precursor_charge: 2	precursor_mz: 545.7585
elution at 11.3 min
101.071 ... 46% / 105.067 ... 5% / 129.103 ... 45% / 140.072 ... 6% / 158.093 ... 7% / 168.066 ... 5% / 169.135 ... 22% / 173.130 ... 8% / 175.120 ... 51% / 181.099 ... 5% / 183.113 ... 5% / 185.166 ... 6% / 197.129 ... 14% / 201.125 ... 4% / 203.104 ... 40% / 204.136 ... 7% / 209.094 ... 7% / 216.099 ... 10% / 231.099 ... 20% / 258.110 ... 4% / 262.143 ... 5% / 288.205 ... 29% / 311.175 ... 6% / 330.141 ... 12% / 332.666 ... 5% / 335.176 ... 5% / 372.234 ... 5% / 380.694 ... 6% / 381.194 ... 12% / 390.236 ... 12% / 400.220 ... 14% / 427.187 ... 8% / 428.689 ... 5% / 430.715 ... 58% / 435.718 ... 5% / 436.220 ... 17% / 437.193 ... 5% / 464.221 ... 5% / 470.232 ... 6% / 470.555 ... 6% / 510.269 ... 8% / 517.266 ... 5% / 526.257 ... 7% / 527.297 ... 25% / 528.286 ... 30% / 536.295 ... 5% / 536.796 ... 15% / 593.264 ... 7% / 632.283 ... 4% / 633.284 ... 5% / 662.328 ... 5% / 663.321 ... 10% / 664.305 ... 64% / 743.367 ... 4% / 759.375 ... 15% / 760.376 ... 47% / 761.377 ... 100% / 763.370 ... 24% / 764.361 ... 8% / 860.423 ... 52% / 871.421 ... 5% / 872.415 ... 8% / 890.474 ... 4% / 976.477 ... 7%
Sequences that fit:
  TEPVAEEMGK 99%
Calculated mass: 1089.5012 Da; Matched intensity: 33%; Backbone bonds with an ion: 7 of 9; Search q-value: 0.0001; Species: Acididesulfobacillus acetoxydans; Precursor neutral mass: 1089.502 Da; Residues the ladder does not order: T1-E2, G9-K10
Identified fragments:
101.071 ... 46% (?) / 105.067 ... 5% (?) / 129.103 ... 45% (y1-H2O) / 140.072 ... 6% (?) / 158.093 ... 7% (?) / 168.066 ... 5% (?) / 169.135 ... 22% (?) / 173.130 ... 8% (?) / 175.120 ... 51% (?) / 181.099 ... 5% (?) / 183.113 ... 5% (?) / 185.166 ... 6% (?) / 197.129 ... 14% (?) / 201.125 ... 4% (?) / 203.104 ... 40% (a2) / 204.136 ... 7% (y2) / 209.094 ... 7% (?) / 216.099 ... 10% (?) / 231.099 ... 20% (b2) / 258.110 ... 4% (?) / 262.143 ... 5% (?) / 288.205 ... 29% (?) / 311.175 ... 6% (?) / 330.141 ... 12% (?) / 332.666 ... 5% (?) / 335.176 ... 5% (y3) / 372.234 ... 5% (?) / 380.694 ... 6% (?) / 381.194 ... 12% (?) / 390.236 ... 12% (?) / 400.220 ... 14% (?) / 427.187 ... 8% (?) / 428.689 ... 5% (?) / 430.715 ... 58% (y8^2+) / 435.718 ... 5% (?) / 436.220 ... 17% (?) / 437.193 ... 5% (?) / 464.221 ... 5% (y4) / 470.232 ... 6% (?) / 470.555 ... 6% (?) / 510.269 ... 8% (?) / 517.266 ... 5% (?) / 526.257 ... 7% (internal PVAEE) / 527.297 ... 25% (?) / 528.286 ... 30% (?) / 536.295 ... 5% (?) / 536.796 ... 15% (?) / 593.264 ... 7% (y5) / 632.283 ... 4% (?) / 633.284 ... 5% (?) / 662.328 ... 5% (?) / 663.321 ... 10% (?) / 664.305 ... 64% (y6) / 743.367 ... 4% (?) / 759.375 ... 15% (?) / 760.376 ... 47% (?) / 761.377 ... 100% (?) / 763.370 ... 24% (y7) / 764.361 ... 8% (?) / 860.423 ... 52% (y8) / 871.421 ... 5% (?) / 872.415 ... 8% (?) / 890.474 ... 4% (?) / 976.477 ... 7% (?)

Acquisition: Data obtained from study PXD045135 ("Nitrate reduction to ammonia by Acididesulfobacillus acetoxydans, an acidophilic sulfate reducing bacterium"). Sample: Acididesulfobacillus acetoxydans. Conditions of this sample: strain: DSM 29876; material: cells; medium: anoxic basal medium with glycerol and yeast extract; time: mid-exponential phase; treatment: sulfate as electron acceptor (20 mM sulfate). Protein digestion was performed with trypsin. Instrument = Orbitrap Exploris 480; fragmentation = HCD.